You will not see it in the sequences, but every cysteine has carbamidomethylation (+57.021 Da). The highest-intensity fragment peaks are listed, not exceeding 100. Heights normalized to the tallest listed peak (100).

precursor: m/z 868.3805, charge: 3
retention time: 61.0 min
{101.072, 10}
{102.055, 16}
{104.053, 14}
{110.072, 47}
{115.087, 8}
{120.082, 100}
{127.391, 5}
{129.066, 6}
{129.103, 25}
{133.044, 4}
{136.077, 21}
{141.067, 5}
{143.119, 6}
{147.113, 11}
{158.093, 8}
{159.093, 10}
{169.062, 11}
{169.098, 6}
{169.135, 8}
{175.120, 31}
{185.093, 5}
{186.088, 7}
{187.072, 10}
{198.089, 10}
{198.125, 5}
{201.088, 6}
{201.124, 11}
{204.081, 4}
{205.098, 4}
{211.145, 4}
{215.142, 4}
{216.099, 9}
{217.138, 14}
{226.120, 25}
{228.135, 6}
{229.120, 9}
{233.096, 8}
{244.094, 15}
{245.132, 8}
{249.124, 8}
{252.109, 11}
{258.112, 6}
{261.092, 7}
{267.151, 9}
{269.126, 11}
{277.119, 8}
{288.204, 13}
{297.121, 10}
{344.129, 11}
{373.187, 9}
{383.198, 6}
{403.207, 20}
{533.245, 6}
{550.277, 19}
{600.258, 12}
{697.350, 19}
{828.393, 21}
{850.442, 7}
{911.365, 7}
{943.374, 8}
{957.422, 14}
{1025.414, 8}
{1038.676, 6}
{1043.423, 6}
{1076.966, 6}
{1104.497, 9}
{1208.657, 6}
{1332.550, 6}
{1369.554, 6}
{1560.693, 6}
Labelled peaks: 175.120 is y1 +R, 403.207 is y5, 550.277 is y6 +F, 697.350 is y7 +F, 828.393 is y8 +M, 957.422 is y9 +E, 1104.497 is y10 +F, 1560.693 is y14, 187.072 is b2 +EG, 244.094 is b3 +G, 1043.423 is b11, 158.093 is y1-NH3, 533.245 is y6-NH3, 169.062 is b2-H2O, 297.121 is b4-H2O, 911.365 is b10-H2O, 1025.414 is b11-H2O, 102.055 is a1, 216.099 is a3, 101.072 is int. GA-CO, 129.066 is int. GA, 186.088 is int. GGA, 201.088 is int. AE, 201.124 is int. DI-CO, 205.098 is int. GF, 229.120 is int. DI, 233.096 is int. EM-CO, 249.124 is int. FE-CO, 252.109 is int. HN, 258.112 is int. GAE, 261.092 is int. EM, 277.119 is int. FE, 344.129 is int. PMD, 104.053 is imm(M), 110.072 is imm(H), 120.082 is imm(F)
Shortlist:
1. EGGAEGSGFHNPMDIFEMFFGGGGR, 90%
Calculated monoisotopic mass: 2602.1005 Da; Precursor mass error: +7.3 ppm; Matched intensity: 63%; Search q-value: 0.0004; From protein: Mitochondrial protein import protein MAS5 (CSKR_105956, A0A8T1MLZ2); Protein positions: 74-98; Species: Clonorchis sinensis; Neutral mass: 2602.120 Da

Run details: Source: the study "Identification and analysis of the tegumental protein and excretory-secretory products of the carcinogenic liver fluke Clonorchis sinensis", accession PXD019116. The study covers Rattus norvegicus and Clonorchis sinensis. The sample: time: adult stage. For digestion, trypsin was used. Source instrument: LTQ Orbitrap Elite.